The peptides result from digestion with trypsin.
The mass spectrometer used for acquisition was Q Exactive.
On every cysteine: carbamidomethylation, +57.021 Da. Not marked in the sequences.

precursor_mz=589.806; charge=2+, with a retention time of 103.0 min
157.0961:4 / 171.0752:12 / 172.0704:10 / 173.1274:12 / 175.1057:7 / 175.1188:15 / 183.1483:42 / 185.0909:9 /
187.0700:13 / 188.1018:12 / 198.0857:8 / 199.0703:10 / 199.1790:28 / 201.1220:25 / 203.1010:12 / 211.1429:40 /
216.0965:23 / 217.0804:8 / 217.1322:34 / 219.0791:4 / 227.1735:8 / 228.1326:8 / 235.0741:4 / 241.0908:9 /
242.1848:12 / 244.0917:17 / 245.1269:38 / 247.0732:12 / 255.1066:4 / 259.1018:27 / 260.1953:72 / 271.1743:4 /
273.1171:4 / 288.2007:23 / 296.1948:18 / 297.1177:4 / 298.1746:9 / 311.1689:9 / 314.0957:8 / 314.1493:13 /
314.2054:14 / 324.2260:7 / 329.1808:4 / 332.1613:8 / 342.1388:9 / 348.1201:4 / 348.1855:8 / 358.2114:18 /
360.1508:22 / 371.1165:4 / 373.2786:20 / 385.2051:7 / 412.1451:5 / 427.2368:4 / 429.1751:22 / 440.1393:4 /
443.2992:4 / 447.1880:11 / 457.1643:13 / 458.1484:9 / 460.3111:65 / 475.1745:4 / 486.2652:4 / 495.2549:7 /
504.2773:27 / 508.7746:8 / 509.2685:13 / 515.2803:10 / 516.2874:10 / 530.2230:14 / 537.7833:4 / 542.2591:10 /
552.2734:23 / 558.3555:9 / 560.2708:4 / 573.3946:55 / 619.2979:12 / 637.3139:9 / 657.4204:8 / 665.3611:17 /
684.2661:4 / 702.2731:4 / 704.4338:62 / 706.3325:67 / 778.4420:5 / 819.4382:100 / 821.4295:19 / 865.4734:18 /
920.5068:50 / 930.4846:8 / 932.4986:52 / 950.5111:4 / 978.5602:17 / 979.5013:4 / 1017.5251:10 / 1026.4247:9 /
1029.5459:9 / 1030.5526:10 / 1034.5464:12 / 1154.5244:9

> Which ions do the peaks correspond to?
260.1953 [y2 +LK]; 373.2786 [y3 +I]; 460.3111 [y4 +S]; 573.3946 [y5 +L]; 704.4338 [y6 +M]; 920.5068 [y8 +TD]; 1034.5464 [y9 +N]; 259.1018 [b3 +SGN]; 360.1508 [b4 +T]; 475.1745 [b5 +D]; 242.1848 [y2-18]; 1017.5251 [y9-17]; 508.7746 [y9-18^2]; 509.2685 [y9-17^2]; 241.0908 [b3-18]; 342.1388 [b4-18]; 457.1643 [b5-18]; 458.1484 [b5-17]; 702.2731 [b7-17]; 255.1066 [GNT-18 internal]; 273.1171 [GNT internal]; 296.1948 [LSI-18 internal]; 314.1493 [MLS-18 internal]; 314.2054 [LSI internal]; 332.1613 [MLS internal]; 348.1201 [TDM internal]; 447.1880 [DMLS internal]

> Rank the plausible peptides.
SGNTDMLSILK [near certain, 99%]

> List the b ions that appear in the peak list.
b3, b4 and b5.

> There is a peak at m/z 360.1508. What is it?
That peak, m/z 360.1508, is b4: the first 4 residues (SGNT), charge 1+.